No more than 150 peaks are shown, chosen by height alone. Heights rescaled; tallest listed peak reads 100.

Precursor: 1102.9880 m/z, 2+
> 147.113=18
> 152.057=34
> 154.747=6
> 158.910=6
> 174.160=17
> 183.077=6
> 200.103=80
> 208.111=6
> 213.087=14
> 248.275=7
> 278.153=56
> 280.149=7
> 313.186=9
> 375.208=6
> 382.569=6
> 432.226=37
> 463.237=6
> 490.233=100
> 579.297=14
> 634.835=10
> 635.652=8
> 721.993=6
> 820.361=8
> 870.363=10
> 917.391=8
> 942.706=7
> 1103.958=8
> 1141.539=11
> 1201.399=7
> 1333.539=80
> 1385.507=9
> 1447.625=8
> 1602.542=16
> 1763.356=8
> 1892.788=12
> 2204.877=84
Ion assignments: y_11 1333.539, b_2 200.103, y_2 278.153, y_4 432.226, y_1 147.113, y_5 579.297, y_16 1892.788, y_7 870.363, b_3 313.186, b_2-NH3 183.077, y_3 375.208
Candidates:
1) AQISTEELGDQYC(cam)MFGPMK (confident)
Formula: C94H145N23O32S3 | Precursor error: +1.2 ppm | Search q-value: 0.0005 | Protein match: Glycogen [starch] synthase (gsy-1, Q9U2D9) | Location: 68-86 | Protein's organism: Caenorhabditis elegans | Precursor neutral mass: 2203.961 Da | Order not fixed by the main ion series: A1-Q2, S4-L8, G9-Y12, C13-M14

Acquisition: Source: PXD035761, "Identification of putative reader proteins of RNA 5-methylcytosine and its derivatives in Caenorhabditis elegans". In terms of species, the sample is from Caenorhabditis elegans. Sample conditions: material: whole worm lysate, RNA bait pulldown; time: gravid adult; medium: NGM plates with E. coli HB101. The peptides come from proteins digested with trypsin. Mass spectrometer used: Q Exactive. The software merged each recognised isotope cluster into one peak at charge 1.